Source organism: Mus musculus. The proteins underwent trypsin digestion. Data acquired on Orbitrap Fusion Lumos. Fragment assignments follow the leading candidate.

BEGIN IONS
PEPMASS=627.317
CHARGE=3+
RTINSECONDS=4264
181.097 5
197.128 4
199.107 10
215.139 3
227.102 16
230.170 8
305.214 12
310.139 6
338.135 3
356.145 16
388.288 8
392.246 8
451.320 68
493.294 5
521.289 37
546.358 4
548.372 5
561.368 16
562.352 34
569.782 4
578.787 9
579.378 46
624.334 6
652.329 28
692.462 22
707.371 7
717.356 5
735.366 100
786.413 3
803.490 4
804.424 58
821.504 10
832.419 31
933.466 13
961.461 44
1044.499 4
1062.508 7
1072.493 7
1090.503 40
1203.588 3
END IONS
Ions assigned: y1 +K(+304.21) (451.320) | y2 +Q (579.378) | y3 +L (692.462) | y4 +E (821.504) | b1 +(+304.21)-S (392.246) | b2 +E (521.289) | b3 +M (652.329) | y2-H2O (561.368) | y2-NH3 (562.352) | y4-H2O (803.490) | b4-H3PO4 (735.366) | b5-H3PO4 (832.419) | b6-H3PO4 (961.461) | b7-H3PO4 (1090.503) | b8-H3PO4 (1203.588) | a2 (493.294) | a3 (624.334) | internal-PE-CO (199.107) | internal-PE (227.102) | internal-PEE-H2O (338.135) | internal-PEE (356.145) | whole tag (305.214)
Putative peptide: (+304.21)-SEMT(+79.97)PEELQK(+304.21) - 0.99
Chemical formula: C65[13C]14H133N14[15N]4O29PS
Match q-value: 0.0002
Protein match: Small nuclear ribonucleoprotein Sm D2 (Snrpd2, P62317)
Location: 9-18
Neutral mass: 1878.929 Da
Stretches of unproven order: T4-E6